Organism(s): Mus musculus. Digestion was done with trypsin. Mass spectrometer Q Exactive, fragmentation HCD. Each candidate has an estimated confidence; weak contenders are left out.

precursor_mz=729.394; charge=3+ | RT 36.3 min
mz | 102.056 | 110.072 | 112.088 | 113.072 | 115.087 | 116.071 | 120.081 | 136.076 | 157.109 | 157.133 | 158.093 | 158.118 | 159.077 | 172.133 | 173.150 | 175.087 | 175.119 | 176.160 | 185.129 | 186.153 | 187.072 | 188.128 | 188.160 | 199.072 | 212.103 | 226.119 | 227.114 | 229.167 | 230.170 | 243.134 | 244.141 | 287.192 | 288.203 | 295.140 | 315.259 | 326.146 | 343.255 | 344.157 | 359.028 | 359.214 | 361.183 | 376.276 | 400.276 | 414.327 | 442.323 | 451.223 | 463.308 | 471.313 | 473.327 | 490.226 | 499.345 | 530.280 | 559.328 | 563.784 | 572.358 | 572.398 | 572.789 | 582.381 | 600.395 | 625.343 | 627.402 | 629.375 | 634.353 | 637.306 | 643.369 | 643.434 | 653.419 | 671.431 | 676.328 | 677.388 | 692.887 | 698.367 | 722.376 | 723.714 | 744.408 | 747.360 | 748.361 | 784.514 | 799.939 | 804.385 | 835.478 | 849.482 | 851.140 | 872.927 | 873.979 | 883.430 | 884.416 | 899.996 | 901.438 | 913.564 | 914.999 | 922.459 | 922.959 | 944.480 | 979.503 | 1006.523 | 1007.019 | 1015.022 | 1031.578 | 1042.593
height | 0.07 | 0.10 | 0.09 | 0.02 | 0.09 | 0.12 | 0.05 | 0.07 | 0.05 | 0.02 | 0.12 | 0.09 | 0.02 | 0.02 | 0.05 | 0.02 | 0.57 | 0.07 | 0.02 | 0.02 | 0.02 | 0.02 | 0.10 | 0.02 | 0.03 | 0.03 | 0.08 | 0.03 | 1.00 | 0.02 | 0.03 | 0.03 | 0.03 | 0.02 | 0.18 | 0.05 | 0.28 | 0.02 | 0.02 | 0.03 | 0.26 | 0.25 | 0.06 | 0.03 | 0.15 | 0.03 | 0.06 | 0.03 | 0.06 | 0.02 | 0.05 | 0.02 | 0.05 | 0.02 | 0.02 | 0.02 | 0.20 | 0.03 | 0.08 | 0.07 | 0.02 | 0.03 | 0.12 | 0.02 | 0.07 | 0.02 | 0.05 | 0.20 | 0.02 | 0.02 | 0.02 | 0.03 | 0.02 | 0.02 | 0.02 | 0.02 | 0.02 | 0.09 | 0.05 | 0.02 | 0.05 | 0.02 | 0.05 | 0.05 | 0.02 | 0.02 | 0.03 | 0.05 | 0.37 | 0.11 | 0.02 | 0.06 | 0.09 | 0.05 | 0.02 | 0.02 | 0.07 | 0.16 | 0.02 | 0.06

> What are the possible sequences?
(+229.16)-LVGTALEESRPGASVEGER 0.99

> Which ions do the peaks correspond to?
102.056 imm(E) | 112.088 imm(R-17) | 157.109 y1-18 | 157.133 int. AL-28 | 158.093 y1-17 | 159.077 int. GT | 175.119 y1 | 185.129 int. AL | 187.072 int. EG | 226.119 int. PGA | 230.170 tag ion | 243.134 int. LE | 244.141 int. SR | 315.259 a1 | 343.255 b1 | 344.157 y3-17 | 361.183 y3 | 414.327 a2 | 442.323 b2 | 451.223 y9^2 | 490.226 y4 | 499.345 b3 | 563.784 y11-18^2 | 572.398 a4 | 572.789 y11^2 | 582.381 b4-18 | 600.395 b4 | 637.306 y12^2 | 643.369 b10^2 | 643.434 a5 | 653.419 b5-18 | 671.431 b5 | 676.328 y6 | 723.714 precursor-17^3 | 747.360 y7 | 784.514 b6 | 804.385 y8 | 872.927 y17^2 | 883.430 y9-18 | 884.416 y9-17 | 901.438 y9 | 913.564 b7 | 922.459 y18^2 | 922.959 y18^2 isotope | 1006.523 b18^2 | 1042.593 b8

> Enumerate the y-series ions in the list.
y1, y3, y4, y6, y7, y8, y9, y11, y12, y17 and y18.